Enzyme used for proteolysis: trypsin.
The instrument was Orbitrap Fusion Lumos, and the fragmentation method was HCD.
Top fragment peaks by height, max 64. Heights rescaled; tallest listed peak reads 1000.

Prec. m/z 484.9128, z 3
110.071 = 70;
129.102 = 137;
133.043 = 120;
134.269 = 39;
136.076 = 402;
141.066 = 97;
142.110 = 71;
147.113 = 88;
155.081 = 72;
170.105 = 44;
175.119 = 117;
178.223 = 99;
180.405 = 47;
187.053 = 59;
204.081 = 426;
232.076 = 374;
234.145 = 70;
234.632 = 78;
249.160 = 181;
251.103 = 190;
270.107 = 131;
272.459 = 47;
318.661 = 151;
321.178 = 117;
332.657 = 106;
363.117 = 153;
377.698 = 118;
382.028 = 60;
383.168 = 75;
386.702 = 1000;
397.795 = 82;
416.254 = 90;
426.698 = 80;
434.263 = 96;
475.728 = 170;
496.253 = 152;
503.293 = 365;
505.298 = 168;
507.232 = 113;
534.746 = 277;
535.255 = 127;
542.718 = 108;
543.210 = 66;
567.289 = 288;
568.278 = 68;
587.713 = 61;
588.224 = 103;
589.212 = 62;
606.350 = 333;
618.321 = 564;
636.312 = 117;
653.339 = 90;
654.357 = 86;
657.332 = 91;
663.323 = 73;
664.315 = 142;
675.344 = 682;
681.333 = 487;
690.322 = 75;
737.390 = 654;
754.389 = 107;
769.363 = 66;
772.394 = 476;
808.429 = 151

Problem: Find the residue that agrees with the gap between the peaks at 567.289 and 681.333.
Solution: Observed 114.044, residue mass 114.043, matched to asparagine (N).

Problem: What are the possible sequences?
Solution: ASHGLTNPGDSQLR
Reliability: secure, 99%
Runners-up: none close

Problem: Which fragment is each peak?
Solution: 110.071: immonium H, 141.066: b2-18, 155.081: internal PG, 175.119: y1, 270.107: internal PGD, 332.657: b7-17^2+, 377.698: y7-18^2+, 386.702: y7^2+, 503.293: y4, 567.289: b6, 618.321: y5, 653.339: a7, 657.332: y6-18, 663.323: b7-18, 675.344: y6, 681.333: b7, 754.389: y7-18, 772.394: y7
Probable co-eluting peptide: C[+57.0215]AMTALSSK, charge 2, m/z 484.73; its peaks: 147.113: y1, 232.076: b2, 234.145: y2, 321.178: y3, 363.117: b3, 434.263: y4, 505.298: y5, 606.350: y6, 737.390: y7, 808.429: y8